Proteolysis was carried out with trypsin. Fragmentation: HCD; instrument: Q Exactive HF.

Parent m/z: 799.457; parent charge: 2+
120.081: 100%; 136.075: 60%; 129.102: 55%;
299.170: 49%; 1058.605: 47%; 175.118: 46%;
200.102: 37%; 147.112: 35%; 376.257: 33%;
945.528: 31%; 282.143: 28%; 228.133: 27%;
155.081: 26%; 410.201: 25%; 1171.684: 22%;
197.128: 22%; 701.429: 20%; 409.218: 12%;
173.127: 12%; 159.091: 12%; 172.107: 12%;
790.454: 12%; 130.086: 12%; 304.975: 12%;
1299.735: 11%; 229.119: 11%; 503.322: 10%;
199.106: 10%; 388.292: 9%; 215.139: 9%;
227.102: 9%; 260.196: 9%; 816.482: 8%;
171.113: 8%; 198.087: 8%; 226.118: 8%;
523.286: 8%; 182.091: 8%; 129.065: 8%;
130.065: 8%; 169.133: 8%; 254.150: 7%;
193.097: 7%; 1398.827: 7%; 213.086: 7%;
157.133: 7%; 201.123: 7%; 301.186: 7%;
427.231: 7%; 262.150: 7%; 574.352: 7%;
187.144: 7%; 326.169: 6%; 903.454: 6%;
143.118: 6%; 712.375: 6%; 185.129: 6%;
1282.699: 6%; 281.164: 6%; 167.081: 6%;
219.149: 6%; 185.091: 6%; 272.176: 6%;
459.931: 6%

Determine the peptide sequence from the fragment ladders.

Charge 2+ and m/z 799.457 put the neutral mass of the precursor at 1596.899 Da.

y ladder (C-terminus first), start = water + proton (19.018):
y1 147.112: +128.094 = K
y2 260.196: +113.084 = L/I
y3 388.292: +128.096 = K
y4 503.322: +115.030 = D
y5 574.352: +71.030 = A
y7 816.482: +242.130 = maybe E + L/I, or K + N; order not shown
y8 945.528: +129.046 = E
y9 1058.605: +113.077 = L/I
y10 1171.684: +113.079 = L/I
y11 1299.735: +128.051 = Q
Step from the last y ion to MH+: 298.17 = a gap that this step does not resolve

b ladder, starting at 1.007 for a proton, read from the N-terminus:
b2 200.102: +199.095 = maybe A + Q; order not shown
b3 299.170: +99.068 = V
b4 427.231: +128.061 = Q

Partial sequence: [199.095]VQLLE[242.130]ADKLK. Leu and Ile weigh the same, so both are written L.

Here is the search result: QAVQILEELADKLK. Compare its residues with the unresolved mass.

- QA: calculated 199.096, observed 199.095
- EL: calculated 242.127, observed 242.130
Calculated mass 1596.909 Da; observed 1596.899 Da.

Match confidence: near certain
Peak assignments: 129.102 (y1-H2O) | 130.086 (y1-NH3) | 147.112 (y1) | 172.107 (a2) | 182.091 (b2-H2O) | 200.102 (b2) | 260.196 (y2) | 281.164 (b3-H2O) | 282.143 (b3-NH3) | 299.170 (b3) | 388.292 (y3) | 409.218 (b4-H2O) | 410.201 (b4-NH3) | 427.231 (b4) | 503.322 (y4) | 523.286 (b5-NH3) | 574.352 (y5) | 790.454 (precursor-H2O 2+) | 816.482 (y7) | 945.528 (y8) | 1058.605 (y9) | 1171.684 (y10) | 1299.735 (y11) | 1398.827 (y12)